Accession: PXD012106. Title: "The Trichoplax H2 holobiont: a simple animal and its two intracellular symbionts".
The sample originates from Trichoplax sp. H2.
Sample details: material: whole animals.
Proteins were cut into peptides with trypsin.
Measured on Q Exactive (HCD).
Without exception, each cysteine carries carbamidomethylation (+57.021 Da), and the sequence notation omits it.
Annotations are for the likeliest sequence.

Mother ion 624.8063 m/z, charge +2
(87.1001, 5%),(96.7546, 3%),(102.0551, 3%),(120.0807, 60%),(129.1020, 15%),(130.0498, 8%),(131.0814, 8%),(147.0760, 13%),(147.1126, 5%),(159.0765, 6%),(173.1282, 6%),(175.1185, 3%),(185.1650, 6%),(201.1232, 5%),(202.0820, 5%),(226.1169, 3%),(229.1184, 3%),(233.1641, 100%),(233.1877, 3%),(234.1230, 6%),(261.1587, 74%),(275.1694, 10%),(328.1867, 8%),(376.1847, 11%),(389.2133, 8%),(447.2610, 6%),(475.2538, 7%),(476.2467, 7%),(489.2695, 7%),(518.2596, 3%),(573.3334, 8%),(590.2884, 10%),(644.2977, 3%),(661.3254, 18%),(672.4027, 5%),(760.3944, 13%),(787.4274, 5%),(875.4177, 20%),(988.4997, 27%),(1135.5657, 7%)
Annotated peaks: 131.0814 is a2, 159.0765 is b2, 175.1185 is y1, 573.3334 is y5, 672.4027 is y6, 787.4274 is y7
Candidate: SATSDDVGDILR
Match probability: 90%
PTMs: none; Molecular formula: C50H85N15O22; Matched intensity: 7%; Cleavages seen: 5 of 11; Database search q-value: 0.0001; Protein match: N-acetyltransferase domain-containing protein (TRIADDRAFT_51268, B3RI51); Residues: 13-24; Residues whose order the peaks leave open: S1-A2, T3-D5, G8-L11
Probable second peptide in the scan: IFLDVANSNKQ (2+), giving 147.0760 is y1, 261.1587 is b2, 275.1694 is y2, 389.2133 is y3, 476.2467 is y4, 489.2695 is b4, 590.2884 is y5, 661.3254 is y6, 760.3944 is y7, 875.4177 is y8, 988.4997 is y9, 1135.5657 is y10